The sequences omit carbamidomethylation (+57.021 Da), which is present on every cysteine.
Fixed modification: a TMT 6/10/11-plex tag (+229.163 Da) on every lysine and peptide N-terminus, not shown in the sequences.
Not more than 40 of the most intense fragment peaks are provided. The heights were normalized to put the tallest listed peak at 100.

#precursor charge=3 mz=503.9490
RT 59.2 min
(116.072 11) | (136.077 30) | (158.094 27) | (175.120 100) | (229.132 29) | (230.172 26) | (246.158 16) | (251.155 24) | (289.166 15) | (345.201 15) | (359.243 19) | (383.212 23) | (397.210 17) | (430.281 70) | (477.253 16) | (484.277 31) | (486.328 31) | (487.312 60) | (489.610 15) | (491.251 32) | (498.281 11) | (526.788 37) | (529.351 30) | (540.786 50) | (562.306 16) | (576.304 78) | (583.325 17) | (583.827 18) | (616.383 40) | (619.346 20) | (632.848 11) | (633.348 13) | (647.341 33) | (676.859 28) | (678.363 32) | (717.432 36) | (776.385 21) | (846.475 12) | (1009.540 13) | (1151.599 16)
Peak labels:
* 175.120 = y1 +R
* 246.158 = y2 +A
* 359.243 = y3 +I
* 430.281 = y4 +A
* 529.351 = y5 +V
* 616.383 = y6 +S
* 717.432 = y7 +T
* 846.475 = y8 +E
* 1009.540 = y9 +Y
* 583.325 = y10^2 +R
* 345.201 = b1 +D
* 251.155 = b2^2 +R
* 397.210 = b4^2 +YE
* 491.251 = b6^2 +TS
* 540.786 = b7^2 +V
* 1151.599 = b8 +A
* 576.304 = b8^2
* 632.848 = b9^2 +I
* 158.094 = y1-NH3
* 229.132 = y2-NH3
* 484.277 = b2-NH3
* 647.341 = b3-NH3
* 776.385 = b4-NH3
* 136.077 = Y immonium
* 230.172 = tag ion
* 583.827 = y10^2 M+1
* 633.348 = b9^2 M+1
Rank 1: DRYETSVAIAR, near certain, 99%
Modified residues: only the fixed ones
Elemental formula: C62[13C]4H109N18[15N]O21
Precursor mass error: +6.7 ppm
Share of listed intensity explained: 72%
Organism: Desulfitobacterium hafniense
Precursor neutral mass: 1508.825 Da

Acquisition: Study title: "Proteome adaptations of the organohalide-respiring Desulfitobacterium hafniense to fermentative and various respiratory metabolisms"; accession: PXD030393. Derived from Desulfitobacterium hafniense DCB-2. Enzyme: trypsin. The spectra come from Orbitrap Fusion Lumos, and fragmentation was by HCD.